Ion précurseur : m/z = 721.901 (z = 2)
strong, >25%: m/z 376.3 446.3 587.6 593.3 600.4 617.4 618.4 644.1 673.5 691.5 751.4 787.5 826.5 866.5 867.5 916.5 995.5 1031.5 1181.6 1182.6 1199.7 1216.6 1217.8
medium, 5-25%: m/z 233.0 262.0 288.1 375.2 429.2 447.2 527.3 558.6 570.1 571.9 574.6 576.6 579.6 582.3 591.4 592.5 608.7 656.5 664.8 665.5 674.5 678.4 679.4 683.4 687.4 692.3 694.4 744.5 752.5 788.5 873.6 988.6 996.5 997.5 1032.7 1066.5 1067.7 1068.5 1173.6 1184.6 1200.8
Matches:
* IIGQDEAVK(carb)AISR	very likely
Modified residues: carbamylation on K9; Theoretical neutral mass: 1441.7889 Da; Intensity explained: 37%; Cleavages seen: 9 of 12; Measured neutral mass: 1441.787 Da
Fragment matches:
  617.4 y5
  446.3 y4
  1031.5 y9
  1216.6 y11
  787.5 y7
  1181.6 b11
  1182.6 b11 13C
  916.5 y8
  826.5 b8
  618.4 y5 13C
  262.0 y2
  447.2 y4 13C
  375.2 y3
  665.5 y12^2+
  788.5 y7 13C
  429.2 y4-NH3
  527.3 b5
  1032.7 y9 13C

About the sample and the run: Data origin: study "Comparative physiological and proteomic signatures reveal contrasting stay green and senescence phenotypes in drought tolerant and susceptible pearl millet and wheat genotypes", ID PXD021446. Species in the dataset: Triticum aestivum and [Pennisetum] glaucum subsp. monodii. Sample details: extract: total protein, SDS-PAGE pre-fractionated, in-gel tryptic digest. Proteolysis was carried out with trypsin. Acquired on LTQ Orbitrap Elite with CID. Fragments were measured at unit resolution, so match them within 0.5 m/z.